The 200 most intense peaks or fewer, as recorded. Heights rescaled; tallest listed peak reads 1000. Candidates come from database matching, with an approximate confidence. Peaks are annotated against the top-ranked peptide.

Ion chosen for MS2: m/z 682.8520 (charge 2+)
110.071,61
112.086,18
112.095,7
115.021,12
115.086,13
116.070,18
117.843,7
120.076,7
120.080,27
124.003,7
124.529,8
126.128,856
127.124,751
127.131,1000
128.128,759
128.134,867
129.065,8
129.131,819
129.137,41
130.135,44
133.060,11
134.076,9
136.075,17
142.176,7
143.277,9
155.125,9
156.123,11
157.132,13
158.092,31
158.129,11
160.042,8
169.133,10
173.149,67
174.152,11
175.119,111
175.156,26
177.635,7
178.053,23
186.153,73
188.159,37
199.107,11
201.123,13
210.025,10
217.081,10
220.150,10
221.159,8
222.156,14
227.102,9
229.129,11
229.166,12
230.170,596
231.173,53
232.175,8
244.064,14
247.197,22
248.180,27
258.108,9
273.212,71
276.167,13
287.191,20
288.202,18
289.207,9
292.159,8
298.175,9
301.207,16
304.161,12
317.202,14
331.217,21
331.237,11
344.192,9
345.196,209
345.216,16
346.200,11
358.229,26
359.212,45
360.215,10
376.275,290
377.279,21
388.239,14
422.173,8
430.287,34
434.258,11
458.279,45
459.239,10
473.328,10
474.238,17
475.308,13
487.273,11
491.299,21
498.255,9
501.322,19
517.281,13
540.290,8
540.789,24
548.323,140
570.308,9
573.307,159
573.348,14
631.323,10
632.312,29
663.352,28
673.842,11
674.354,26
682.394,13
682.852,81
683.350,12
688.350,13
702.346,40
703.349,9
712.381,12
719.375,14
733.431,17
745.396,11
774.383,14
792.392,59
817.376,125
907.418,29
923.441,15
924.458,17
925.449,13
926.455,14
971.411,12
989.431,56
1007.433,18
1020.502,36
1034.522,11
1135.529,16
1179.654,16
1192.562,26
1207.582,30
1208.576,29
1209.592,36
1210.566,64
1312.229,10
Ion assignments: y1 (376.275) | y2 (491.299) | y3 (548.323) | y4 (663.352) | y5 (792.392) | y6 (907.418) | y7 (1020.502) | b1 (345.196) | b2 (458.279) | b3 (573.307) | b4 (702.346) | b5 (817.376) | b7 (989.431) | y5-H2O (774.383) | b7-H2O (971.411) | a1 (317.202) | a2 (430.287) | a4 (674.354) | p-H2O++ (673.842) | p++ (682.852) | intact tag (230.170) | reporter ion (126.128) | reporter ion (127.124) | reporter ion (127.131) | reporter ion (128.128) | reporter ion (128.134) | reporter ion (129.131) | reporter ion (129.137) | reporter ion (130.135) | intact tag isotope (231.173) | intact tag 2nd isotope (232.175) | b1 isotope (346.200) | y1 isotope (377.279) | p++ isotope (683.350) | b4 isotope (703.349)
Rank 1: [+229.1629]-DLDQ[+0.9840]DGDK[+229.1629]
Certainty: 99%
PTMs: a TMT 6/10/11-plex tag on the N-terminus, deamidation on Q4 and a TMT 6/10/11-plex tag on K8
Theoretical neutral mass: 1363.6873 Da
Error: +1.6 ppm
Order not fixed by the main ion series: none

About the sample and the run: This sample is of Homo sapiens origin. Recorded for this sample: strain: HuCCT1; material: biliary tract cancer cells; extract: whole proteome. Cleavage enzyme: trypsin. Instrument: Q Exactive.